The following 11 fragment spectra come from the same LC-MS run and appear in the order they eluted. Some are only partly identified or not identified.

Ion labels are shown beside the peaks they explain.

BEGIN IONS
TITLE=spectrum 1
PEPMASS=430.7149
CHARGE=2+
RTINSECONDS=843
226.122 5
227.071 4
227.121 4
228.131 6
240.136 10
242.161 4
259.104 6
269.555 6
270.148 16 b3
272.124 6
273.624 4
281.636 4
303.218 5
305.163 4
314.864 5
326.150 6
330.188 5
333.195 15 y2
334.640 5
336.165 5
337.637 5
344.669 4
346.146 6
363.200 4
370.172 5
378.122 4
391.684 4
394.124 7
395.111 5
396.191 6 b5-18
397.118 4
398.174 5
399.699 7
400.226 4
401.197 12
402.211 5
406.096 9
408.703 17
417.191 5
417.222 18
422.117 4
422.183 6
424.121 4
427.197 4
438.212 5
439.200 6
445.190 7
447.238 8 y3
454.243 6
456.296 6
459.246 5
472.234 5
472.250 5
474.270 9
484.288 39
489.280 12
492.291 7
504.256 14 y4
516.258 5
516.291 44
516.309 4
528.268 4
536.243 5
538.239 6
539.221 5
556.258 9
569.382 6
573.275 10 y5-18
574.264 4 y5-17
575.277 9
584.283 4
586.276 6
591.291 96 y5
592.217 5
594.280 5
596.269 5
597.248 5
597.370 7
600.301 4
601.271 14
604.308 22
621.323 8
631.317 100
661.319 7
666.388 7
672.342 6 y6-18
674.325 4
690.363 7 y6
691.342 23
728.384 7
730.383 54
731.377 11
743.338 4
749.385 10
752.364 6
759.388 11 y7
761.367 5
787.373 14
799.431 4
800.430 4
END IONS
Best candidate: TS[Dehydrated]VSGNWK
Reliability: 55%
Alternative assignments: T[Dehydrated]SVSGNWK, probability 35%
The fragments leave the site open.

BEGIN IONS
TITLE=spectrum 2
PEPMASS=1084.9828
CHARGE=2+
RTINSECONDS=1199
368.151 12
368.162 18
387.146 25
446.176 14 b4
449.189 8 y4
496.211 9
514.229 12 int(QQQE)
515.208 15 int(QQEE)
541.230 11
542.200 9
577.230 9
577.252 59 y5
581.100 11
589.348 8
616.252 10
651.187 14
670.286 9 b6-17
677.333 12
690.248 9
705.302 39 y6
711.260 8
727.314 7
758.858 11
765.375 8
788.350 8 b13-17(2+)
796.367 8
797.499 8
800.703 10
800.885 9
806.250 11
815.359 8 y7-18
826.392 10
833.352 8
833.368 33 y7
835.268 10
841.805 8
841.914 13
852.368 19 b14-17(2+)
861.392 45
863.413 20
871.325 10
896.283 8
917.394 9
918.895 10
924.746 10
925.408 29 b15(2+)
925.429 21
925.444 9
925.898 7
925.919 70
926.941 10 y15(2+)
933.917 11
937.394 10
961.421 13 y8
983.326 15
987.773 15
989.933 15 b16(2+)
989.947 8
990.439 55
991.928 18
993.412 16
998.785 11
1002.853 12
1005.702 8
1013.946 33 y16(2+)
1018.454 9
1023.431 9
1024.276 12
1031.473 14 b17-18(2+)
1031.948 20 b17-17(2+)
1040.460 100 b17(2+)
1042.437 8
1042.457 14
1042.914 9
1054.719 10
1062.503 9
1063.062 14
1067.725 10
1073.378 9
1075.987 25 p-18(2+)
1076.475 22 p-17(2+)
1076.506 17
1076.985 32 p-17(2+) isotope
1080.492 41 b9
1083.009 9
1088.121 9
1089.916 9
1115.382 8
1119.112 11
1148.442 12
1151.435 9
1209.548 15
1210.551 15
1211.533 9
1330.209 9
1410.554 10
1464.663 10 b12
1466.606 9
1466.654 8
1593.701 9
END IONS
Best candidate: AAC[Propionamide]EQLHQQQQQQQEETA
Reliability: 99%
Bond coverage: 12 of 17
Specificity: one end was not made by the enzyme
Residues whose order the peaks leave open: Q5-Q9

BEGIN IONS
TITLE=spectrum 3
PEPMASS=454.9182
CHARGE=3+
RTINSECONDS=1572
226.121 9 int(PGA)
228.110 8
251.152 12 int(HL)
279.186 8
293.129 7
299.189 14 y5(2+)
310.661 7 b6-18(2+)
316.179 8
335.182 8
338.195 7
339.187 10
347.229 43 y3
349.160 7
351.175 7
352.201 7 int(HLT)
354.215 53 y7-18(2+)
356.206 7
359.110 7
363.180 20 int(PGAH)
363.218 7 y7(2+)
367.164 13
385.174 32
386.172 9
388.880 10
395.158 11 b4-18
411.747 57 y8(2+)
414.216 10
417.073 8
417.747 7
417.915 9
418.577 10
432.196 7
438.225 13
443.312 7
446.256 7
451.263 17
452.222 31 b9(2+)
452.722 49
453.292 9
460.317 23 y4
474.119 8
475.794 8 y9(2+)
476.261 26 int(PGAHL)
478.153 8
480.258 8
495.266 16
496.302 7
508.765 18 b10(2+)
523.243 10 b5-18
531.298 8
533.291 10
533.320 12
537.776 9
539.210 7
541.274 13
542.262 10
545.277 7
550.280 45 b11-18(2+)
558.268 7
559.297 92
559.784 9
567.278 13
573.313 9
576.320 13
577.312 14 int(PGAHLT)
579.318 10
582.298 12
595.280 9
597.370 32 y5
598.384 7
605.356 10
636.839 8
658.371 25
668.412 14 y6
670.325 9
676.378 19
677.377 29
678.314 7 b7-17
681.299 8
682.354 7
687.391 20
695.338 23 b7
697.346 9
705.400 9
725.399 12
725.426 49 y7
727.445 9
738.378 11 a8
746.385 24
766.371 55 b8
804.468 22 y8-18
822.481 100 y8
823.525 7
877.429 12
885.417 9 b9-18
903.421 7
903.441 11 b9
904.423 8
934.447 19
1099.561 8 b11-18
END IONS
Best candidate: [Glu->pyro-Glu]-EDSVKPGAHLTVK
Reliability: 70%

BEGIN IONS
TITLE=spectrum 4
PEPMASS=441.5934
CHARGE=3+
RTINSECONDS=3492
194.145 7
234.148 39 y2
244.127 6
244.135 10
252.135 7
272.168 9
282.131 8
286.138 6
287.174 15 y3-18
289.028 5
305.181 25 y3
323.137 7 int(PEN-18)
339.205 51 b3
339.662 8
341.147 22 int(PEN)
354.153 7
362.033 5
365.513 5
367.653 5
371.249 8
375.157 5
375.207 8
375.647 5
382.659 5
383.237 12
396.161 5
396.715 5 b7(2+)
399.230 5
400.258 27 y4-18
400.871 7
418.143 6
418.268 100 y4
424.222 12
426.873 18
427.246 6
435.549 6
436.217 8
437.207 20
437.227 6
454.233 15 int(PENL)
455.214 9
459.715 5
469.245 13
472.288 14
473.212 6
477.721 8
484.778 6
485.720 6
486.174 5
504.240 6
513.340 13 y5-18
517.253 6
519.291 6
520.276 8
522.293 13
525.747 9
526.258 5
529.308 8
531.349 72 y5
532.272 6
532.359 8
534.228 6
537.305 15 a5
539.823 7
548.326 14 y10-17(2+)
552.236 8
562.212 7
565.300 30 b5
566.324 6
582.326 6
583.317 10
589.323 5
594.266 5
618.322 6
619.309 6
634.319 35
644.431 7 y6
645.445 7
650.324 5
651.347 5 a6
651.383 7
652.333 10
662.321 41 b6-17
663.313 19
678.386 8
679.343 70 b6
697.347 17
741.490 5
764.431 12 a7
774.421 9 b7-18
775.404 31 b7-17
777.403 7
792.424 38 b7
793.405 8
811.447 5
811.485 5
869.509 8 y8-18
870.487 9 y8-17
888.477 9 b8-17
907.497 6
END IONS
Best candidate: D[Dehydrated]LKPENLLLASK
Reliability: 70%
Alternative assignments: DLKPE[Dehydrated]NLLLASK, probability 20%
The fragments leave the site open.

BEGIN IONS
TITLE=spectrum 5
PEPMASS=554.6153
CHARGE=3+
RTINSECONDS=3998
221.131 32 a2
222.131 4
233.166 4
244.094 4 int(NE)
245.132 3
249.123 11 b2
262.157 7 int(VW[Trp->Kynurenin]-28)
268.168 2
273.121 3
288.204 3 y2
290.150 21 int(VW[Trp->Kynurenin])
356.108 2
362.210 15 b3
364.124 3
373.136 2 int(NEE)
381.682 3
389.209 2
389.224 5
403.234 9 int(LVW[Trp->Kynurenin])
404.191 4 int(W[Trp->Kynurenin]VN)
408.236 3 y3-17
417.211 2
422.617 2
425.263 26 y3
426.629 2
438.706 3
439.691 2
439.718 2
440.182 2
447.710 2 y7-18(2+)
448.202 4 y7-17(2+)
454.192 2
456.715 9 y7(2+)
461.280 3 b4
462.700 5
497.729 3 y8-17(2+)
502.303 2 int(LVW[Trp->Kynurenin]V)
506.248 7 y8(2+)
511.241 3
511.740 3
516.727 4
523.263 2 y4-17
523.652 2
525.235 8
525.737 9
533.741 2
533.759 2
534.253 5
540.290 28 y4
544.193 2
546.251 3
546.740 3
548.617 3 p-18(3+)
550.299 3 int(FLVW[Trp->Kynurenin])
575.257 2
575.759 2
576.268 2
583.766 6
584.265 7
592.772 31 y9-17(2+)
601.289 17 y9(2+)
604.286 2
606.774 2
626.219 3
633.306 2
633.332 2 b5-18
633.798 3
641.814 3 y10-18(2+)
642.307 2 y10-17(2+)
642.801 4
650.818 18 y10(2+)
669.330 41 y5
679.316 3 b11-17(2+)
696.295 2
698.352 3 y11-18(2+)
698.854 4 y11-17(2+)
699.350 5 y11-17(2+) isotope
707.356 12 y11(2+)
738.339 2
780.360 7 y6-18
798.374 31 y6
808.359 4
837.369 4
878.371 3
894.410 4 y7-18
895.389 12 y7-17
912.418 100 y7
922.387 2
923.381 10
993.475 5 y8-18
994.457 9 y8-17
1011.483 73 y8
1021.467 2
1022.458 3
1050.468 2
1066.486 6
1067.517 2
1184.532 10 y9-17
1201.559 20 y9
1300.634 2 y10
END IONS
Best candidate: TFLVW[Trp->Kynurenin]VNEEDHLR
Reliability: 90%
Bond coverage: 10 of 12
Residues whose order the peaks leave open: T1-F2, L12-R13

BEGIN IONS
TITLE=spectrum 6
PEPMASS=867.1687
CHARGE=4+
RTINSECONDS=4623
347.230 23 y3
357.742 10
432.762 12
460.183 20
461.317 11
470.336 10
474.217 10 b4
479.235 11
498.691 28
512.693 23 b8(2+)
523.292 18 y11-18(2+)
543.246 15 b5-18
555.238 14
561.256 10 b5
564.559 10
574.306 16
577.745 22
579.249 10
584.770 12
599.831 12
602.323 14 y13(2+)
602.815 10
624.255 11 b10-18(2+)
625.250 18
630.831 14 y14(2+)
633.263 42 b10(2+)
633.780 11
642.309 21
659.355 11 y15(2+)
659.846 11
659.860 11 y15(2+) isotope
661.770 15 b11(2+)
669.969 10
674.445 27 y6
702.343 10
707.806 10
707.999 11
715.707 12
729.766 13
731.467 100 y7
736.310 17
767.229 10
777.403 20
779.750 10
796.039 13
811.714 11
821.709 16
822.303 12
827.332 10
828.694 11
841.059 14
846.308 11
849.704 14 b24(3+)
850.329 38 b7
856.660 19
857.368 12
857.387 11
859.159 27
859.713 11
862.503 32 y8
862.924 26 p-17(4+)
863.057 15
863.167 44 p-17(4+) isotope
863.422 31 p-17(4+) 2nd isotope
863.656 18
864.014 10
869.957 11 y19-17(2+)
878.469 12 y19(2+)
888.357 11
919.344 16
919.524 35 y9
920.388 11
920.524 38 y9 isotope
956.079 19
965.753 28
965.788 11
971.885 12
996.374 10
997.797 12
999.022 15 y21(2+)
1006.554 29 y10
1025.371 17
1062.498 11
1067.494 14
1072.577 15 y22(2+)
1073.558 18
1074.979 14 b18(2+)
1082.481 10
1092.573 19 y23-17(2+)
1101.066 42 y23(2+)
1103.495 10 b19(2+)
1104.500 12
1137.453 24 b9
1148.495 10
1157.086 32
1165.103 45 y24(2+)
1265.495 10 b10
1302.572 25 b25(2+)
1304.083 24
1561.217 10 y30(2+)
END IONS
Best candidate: KESESC[Propionamide]DC[Propionamide]LQGFQLTHSLGGGT[Dehydrated]GSGMGTLLISK
Reliability: 80%

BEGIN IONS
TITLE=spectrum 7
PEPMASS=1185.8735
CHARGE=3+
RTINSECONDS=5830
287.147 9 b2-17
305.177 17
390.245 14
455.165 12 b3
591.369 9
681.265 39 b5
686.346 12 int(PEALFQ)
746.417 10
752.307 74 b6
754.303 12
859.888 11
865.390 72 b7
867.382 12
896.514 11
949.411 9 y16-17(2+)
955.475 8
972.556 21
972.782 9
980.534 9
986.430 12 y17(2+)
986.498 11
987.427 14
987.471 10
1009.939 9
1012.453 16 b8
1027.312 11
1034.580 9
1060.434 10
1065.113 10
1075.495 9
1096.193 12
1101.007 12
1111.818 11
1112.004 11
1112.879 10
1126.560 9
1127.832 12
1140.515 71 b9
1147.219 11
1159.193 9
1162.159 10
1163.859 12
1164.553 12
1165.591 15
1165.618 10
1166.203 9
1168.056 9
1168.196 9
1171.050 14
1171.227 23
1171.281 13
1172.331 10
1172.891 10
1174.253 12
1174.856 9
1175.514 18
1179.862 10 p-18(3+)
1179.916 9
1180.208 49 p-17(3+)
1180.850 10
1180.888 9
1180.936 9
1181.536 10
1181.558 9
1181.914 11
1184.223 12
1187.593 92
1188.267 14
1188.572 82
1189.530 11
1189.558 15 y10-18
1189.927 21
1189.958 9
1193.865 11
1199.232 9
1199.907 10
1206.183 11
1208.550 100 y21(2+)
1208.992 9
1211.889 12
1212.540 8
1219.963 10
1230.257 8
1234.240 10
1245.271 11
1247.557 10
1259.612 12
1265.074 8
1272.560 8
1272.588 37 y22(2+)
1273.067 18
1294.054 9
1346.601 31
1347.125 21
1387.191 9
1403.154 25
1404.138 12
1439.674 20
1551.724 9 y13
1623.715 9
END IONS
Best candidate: FRC[Trioxidation]PEALFQPSFLGM[Oxidation]ESC[Propionamide]GIHETTFNSIMK
Reliability: 40%

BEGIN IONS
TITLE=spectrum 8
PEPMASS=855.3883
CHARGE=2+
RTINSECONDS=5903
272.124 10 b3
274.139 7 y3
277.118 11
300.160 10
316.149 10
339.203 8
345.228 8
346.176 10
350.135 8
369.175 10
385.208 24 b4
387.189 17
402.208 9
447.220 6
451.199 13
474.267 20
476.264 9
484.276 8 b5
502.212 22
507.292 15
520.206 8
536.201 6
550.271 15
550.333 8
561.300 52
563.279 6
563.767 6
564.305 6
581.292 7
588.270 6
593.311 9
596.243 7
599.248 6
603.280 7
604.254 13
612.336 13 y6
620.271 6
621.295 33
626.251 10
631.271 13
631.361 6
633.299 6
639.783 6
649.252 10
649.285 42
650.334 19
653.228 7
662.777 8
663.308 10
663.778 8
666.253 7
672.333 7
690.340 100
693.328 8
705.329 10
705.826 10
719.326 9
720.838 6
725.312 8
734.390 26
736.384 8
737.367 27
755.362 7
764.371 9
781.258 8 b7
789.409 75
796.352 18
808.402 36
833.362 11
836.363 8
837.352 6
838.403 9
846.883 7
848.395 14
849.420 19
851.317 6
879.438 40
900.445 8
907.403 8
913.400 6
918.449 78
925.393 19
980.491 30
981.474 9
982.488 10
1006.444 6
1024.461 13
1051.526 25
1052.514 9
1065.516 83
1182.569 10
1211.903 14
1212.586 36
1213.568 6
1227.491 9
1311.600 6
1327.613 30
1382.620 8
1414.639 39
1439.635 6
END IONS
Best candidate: DGVLVDEFGLPQIPAS plus an iron(III) ion in place of three protons (+52.911 Da), site not determined
Reliability: 40%

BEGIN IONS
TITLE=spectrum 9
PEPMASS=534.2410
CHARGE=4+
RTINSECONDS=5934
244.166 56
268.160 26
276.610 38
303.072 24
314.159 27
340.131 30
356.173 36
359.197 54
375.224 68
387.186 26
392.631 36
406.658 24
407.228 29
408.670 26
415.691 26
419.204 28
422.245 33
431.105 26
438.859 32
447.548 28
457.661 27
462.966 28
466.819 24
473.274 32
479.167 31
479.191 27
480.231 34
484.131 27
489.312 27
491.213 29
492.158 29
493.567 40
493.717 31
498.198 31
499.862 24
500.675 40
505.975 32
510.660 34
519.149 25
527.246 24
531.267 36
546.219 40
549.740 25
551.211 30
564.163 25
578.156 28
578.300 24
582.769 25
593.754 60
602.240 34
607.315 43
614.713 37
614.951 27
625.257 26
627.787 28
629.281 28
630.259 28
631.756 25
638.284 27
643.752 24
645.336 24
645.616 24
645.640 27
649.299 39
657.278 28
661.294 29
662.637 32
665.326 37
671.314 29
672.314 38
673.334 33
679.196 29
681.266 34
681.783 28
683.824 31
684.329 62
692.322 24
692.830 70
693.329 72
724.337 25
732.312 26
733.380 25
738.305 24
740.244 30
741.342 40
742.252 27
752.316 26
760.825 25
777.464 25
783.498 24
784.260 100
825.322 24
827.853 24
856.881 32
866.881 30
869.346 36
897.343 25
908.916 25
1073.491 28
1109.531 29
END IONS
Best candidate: unassigned

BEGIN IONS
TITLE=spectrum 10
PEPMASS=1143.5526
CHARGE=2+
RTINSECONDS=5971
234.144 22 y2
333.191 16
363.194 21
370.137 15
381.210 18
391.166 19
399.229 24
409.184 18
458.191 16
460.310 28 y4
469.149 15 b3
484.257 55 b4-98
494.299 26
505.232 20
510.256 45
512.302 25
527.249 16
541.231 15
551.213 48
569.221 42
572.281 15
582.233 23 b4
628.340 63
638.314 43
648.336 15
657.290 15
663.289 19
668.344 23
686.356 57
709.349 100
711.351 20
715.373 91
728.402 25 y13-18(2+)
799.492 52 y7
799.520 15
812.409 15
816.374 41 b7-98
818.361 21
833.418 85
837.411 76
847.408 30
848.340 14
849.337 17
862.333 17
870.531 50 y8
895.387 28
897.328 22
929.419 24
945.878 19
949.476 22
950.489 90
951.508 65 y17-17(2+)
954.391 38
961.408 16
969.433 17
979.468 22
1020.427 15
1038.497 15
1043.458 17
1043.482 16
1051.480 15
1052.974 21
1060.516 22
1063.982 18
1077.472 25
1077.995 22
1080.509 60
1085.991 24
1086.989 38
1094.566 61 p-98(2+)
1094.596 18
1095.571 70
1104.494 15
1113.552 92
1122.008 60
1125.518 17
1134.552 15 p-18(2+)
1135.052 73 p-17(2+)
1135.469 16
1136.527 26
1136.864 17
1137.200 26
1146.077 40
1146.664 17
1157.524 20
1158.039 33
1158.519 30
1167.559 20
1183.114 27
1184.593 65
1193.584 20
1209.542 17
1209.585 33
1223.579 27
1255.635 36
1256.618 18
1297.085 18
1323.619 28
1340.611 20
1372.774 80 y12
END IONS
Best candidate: T[Phospho]WTLC[Propionamide]GTPEYLAPEIILSK
Reliability: 70%
Alternative assignments: TWT[Phospho]LC[Propionamide]GTPEYLAPEIILSK, probability 15%
The fragments leave the site open.

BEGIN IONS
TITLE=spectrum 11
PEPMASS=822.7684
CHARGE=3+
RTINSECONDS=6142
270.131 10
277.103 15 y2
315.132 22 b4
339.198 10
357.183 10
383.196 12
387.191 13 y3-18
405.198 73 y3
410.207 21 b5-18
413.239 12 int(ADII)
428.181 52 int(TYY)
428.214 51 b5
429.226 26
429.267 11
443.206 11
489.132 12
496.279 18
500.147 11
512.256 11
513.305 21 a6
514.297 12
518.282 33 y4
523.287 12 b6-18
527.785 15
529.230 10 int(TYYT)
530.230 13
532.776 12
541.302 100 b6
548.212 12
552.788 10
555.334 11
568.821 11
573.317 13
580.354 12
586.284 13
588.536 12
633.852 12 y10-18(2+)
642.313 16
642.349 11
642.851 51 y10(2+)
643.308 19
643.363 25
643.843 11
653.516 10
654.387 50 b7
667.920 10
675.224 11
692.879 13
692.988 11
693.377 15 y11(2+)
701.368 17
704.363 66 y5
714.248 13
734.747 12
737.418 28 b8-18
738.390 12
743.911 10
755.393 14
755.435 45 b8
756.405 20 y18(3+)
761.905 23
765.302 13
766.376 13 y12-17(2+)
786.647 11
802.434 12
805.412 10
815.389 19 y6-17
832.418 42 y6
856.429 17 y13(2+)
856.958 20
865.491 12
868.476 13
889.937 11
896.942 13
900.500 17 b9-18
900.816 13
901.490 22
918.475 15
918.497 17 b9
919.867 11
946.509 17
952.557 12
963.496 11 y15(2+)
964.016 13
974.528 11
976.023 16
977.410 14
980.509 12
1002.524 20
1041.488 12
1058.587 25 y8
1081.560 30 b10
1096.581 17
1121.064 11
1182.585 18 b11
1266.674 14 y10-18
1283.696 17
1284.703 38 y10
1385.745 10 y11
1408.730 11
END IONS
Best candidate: AGADIIITYYTPQ[Deamidated]LLQWLKEE
Reliability: 95%
Bond coverage: 15 of 20
Residues whose order the peaks leave open: A1-A3, P12-Q13

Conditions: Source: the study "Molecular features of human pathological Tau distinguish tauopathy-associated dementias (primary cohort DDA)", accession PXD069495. The sample material stems from Homo sapiens. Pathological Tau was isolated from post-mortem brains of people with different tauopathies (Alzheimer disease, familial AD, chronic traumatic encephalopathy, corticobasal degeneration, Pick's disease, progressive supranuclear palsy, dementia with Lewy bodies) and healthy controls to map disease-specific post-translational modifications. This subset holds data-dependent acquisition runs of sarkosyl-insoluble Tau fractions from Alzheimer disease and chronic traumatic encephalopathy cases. Digest: trypsin. The experiment used timsTOF Pro as its mass spectrometer.